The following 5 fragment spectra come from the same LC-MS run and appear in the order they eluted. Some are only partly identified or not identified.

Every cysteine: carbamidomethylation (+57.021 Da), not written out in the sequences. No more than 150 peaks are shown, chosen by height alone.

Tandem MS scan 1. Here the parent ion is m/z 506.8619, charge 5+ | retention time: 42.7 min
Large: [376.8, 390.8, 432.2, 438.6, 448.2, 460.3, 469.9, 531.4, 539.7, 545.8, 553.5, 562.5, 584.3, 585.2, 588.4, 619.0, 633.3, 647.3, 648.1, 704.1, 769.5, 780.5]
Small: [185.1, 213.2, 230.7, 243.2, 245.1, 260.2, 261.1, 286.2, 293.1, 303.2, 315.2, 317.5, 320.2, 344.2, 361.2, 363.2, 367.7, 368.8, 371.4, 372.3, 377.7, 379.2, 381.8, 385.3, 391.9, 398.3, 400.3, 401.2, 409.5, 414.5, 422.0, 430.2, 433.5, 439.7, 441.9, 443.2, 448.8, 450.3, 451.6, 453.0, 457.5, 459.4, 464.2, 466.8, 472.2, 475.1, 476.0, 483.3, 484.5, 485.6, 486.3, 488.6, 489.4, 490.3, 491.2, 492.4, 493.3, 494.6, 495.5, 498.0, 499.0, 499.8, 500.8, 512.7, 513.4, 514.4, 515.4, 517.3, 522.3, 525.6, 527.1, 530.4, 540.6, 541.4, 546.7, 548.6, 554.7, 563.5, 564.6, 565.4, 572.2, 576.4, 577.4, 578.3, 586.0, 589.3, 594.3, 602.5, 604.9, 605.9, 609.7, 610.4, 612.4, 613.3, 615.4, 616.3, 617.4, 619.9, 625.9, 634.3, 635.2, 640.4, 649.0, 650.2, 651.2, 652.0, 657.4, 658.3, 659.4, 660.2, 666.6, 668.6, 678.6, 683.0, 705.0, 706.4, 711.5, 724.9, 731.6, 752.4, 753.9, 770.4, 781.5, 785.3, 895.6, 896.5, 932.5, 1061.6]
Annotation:
469.9	y12^3
584.3	y15^3
432.2	y11^3
562.5	b9^2
647.3	y11^2 or b11^2
390.8	b6^2
633.3	b5
619.0	b10^2 or y10^2
448.2	b7^2
704.1	y12^2
780.5	b6
512.7	b8^2
513.4	y4
490.3	y8^2
320.2	b2
634.3	b5 iso1
781.5	b6 iso1
Proposed sequence: YRPDTFDEVIGQEHVTEPLKR via the M+1 peak (confidence 0.98)

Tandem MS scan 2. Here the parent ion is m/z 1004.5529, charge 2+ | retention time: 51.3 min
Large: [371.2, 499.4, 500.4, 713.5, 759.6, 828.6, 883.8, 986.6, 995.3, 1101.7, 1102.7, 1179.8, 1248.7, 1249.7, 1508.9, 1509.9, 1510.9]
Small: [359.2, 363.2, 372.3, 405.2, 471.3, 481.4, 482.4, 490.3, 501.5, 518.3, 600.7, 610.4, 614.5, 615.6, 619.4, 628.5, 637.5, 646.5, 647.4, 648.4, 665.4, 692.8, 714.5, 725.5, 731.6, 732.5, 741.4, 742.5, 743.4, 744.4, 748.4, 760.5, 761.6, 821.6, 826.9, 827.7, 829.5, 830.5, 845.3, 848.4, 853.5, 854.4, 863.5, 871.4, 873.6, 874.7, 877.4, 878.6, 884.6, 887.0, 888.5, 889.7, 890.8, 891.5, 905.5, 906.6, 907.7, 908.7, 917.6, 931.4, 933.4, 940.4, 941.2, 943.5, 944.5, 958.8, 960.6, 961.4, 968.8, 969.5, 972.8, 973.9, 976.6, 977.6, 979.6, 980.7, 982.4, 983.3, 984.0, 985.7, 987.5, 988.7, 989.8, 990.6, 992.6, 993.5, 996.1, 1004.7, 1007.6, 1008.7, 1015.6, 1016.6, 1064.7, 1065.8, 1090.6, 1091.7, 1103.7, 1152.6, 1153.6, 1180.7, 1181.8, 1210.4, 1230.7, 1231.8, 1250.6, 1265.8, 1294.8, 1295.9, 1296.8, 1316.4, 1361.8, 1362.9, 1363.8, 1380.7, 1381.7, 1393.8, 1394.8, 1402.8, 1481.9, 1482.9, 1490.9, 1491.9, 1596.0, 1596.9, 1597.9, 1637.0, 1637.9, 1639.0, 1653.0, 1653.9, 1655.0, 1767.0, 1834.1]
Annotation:
499.4	y4 or b5
1508.9	y13
1509.9	y13 iso1
995.3	prec-18^2
1248.7	y11
828.6	y7
883.8	y16^2
1101.7	y10
1249.7	y11 iso1
713.5	y6
1102.7	y10 iso1
759.6	b7
1179.8	b11
371.2	y3
1361.8	y12
906.6	b8
1294.8	b12
940.4	y17^2
1180.7	b11 iso1
829.5	y7 iso1
1362.9	y12 iso1
1637.9	b15 iso1
760.5	b7 iso1
1637.0	b15
614.5	y5
1295.9	b12 iso1
1653.0	y15
714.5	y6 iso1
731.6	a7
943.5	y8
646.5	b6
1007.6	b9
372.3	y3 iso1
1596.0	y14
1596.9	y14 iso1
889.7	b8-17
1393.8	b13
628.5	b6-18
878.6	a8
615.6	y5 iso1
1064.7	b10
1230.7	y11-18
1394.8	b13 iso1
1008.7	b9 iso1
647.4	b6 iso1
Proposed sequence: KILGSFLFTGDDVDKPVR via the M+1 peak (confidence 0.99)

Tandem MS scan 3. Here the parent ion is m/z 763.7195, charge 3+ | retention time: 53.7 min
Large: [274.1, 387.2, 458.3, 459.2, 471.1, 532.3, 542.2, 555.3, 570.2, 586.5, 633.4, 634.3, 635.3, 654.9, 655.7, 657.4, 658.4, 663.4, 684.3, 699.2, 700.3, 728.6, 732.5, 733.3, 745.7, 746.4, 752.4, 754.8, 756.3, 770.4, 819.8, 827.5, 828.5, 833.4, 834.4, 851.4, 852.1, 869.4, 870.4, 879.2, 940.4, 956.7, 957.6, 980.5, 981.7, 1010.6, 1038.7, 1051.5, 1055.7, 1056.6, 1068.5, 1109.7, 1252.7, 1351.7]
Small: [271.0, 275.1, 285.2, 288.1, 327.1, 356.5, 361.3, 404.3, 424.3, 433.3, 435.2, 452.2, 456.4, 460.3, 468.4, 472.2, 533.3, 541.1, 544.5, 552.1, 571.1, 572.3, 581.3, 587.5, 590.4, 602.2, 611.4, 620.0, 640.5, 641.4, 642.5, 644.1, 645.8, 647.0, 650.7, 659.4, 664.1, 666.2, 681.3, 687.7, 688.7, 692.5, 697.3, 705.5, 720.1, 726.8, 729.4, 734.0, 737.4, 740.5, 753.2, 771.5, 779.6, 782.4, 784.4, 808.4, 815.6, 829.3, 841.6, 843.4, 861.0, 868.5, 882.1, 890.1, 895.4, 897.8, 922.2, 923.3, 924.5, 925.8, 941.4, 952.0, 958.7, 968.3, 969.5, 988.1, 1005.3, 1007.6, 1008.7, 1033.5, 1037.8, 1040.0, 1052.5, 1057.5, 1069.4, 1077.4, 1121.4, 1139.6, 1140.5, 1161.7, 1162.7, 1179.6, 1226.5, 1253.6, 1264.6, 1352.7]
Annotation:
633.4	y5
732.5	y6
980.5	y8
532.3	y4
833.4	y7
274.1	a3
1051.5	y9
981.7	y8 iso1
728.6	b13^2
634.3	y5 iso1
555.3	b10^2
654.9	b12^2
834.4	y7 iso1
879.2	b16^2
1052.5	y9 iso1
1179.6	y10
1033.5	y9-18
533.3	y4 iso1
288.1	y2
590.4	y10^2
Proposed sequence: AMVQHVSEQVQAFTVTDELR via the M+1 peak (confidence 0.99)

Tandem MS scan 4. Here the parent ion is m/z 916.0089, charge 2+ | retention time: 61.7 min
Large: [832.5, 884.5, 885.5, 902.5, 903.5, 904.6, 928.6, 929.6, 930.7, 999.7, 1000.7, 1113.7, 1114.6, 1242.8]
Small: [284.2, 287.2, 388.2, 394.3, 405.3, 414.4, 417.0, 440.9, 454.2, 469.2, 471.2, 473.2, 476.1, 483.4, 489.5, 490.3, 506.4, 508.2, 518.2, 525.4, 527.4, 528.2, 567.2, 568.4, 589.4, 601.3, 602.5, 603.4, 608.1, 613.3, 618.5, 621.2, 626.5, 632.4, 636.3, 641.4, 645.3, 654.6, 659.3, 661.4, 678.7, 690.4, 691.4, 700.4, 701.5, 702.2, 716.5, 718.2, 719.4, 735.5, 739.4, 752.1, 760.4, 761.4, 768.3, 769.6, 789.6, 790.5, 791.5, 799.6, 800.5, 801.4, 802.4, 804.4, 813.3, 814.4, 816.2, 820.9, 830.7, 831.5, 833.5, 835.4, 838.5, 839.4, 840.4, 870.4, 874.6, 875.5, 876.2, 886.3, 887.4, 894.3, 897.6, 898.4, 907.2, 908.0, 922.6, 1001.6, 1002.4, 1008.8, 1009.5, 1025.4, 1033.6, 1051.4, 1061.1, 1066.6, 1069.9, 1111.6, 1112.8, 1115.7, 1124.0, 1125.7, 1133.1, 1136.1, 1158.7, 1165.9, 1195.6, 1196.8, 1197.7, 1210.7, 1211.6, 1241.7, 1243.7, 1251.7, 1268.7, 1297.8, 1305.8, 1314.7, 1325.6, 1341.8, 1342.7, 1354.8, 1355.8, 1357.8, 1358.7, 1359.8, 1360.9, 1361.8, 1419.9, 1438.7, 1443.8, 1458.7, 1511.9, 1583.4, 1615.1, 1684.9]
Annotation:
928.6	y10
902.5	b9
999.7	y11
884.5	b9-18
831.5	b8 or y9
589.4	b6
718.2	b7
700.4	b7-18
1112.8	y12
1241.7	y13
760.4	y8
887.4	y18^2
719.4	b7 iso1
1341.8	b14
690.4	a7
701.5	b7-18 iso1
602.5	y6
1342.7	b14 iso1
388.2	y4
1210.7	b13-18
489.5	y5
761.4	y8 iso1
1211.6	b13-18 iso1
1354.8	y14
Proposed sequence: GITGM[+15.9949]IELAPAGTLTGIAK via the M+1 peak (confidence 0.99)

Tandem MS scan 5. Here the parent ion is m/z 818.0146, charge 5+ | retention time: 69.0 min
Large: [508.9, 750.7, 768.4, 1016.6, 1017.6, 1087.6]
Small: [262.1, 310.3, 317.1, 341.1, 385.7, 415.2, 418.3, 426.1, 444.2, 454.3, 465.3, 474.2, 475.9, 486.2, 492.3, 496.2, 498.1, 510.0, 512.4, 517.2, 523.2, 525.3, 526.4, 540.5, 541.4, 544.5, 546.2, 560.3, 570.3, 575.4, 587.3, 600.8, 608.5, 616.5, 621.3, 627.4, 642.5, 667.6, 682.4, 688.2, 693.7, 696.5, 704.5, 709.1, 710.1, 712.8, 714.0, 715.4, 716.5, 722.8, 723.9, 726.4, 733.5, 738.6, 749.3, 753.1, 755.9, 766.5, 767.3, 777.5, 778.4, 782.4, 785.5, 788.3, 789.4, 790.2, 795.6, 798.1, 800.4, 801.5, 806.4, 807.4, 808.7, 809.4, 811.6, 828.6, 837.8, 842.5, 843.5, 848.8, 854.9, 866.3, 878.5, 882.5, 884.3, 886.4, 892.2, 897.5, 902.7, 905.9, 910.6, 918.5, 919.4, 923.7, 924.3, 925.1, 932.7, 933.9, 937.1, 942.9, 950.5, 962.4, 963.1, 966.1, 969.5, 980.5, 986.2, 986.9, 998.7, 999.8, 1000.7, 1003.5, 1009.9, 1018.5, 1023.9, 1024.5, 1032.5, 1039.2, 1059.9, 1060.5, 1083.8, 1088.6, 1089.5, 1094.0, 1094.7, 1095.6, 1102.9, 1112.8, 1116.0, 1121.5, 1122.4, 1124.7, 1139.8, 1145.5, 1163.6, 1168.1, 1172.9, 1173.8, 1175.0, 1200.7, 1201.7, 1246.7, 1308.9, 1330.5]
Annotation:
1016.6	y10
1017.6	y10 iso1
768.4	y22^3
508.9	y10^2
1087.6	y11
806.4	y8
1094.0	b31^3
544.5	y11^2
925.1	b26^3
1088.6	y11 iso1
807.4	y8 iso1
980.5	b9
1200.7	y12
789.4	y8-17
418.3	y4
790.2	y8-17 iso1
Proposed sequence: EKNEGHGVEEAMIATGEFGKETTVVQLLAPLGEDSTIGK via the M+1 peak (confidence 0.80) or EKN[+0.9840]EGHGVEEAMIATGEFGKETTVVQLLAPLGEDSTIGK (confidence 0.05)

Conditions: The biological source of the sample is Cutibacterium granulosum DSM 20700. For digestion, trypsin was used. Run on Orbitrap Fusion Lumos, fragmented with CID. Expect fragment mass errors of up to 0.5 m/z.